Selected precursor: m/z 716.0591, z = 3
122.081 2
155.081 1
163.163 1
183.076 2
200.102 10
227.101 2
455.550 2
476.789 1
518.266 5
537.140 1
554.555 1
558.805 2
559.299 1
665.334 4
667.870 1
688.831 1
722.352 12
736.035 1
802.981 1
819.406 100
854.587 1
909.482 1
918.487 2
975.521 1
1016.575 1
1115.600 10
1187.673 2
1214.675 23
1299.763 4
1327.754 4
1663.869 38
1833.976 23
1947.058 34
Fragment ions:
155.081	PG internal
183.076	b2-NH3
200.102	b2
518.266	y5
665.334	y6
722.352	y7
819.406	y8
1115.600	b11
1214.675	b12
1299.763	a13
1327.754	b13
1663.869	y16
1833.976	y18
1947.058	y19
Candidate sequences:
1) AQLGLPELTLGVIPGFGGTQR and a sodium ion in place of a proton (+21.982 Da), position not fixed by the fragments: 40%

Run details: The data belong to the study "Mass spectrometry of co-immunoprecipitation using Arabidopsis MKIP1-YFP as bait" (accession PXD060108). Organism(s): Arabidopsis thaliana. The sample was digested using trypsin. What were the spectra measured on? Q Exactive. These are deconvoluted peaks, so an ion of higher charge, the precursor included, can appear at its 1+ m/z.